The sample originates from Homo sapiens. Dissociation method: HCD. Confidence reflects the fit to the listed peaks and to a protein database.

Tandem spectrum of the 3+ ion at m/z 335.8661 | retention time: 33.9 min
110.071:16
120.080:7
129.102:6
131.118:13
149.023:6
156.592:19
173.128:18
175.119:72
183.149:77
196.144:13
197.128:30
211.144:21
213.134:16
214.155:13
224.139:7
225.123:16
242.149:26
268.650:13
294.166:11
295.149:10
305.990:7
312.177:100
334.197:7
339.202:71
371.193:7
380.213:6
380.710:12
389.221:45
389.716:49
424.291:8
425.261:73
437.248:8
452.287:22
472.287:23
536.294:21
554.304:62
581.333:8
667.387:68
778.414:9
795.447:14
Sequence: PIQLEIHR
ID confidence: 0.99
Mods: none; Formula: C45H76N14O12; Theoretical neutral mass: 1004.5767 Da; Precursor error: -0.2 ppm; Matched intensity: 83%; Backbone bonds with an ion: 6 of 7
Ions assigned: y1 = 175.119, y2 = 312.177, y2²⁺ = 156.592, y3 = 425.261, y3²⁺ = 213.134, y4 = 554.304, y5 = 667.387, y5²⁺ = 334.197, y6 = 795.447, b2 = 211.144, b3 = 339.202, b4 = 452.287, b5 = 581.333, y2-H2O = 294.166, y2-NH3 = 295.149, y4-H2O = 536.294, y4-H2O²⁺ = 268.650, y6-NH3 = 778.414, y6-H2O²⁺ = 389.221, y6-NH3²⁺ = 389.716, a2 = 183.149, a4 = 424.291, int IQ-CO = 214.155, int IQ = 242.149, int QLE = 371.193, imm(H) = 110.071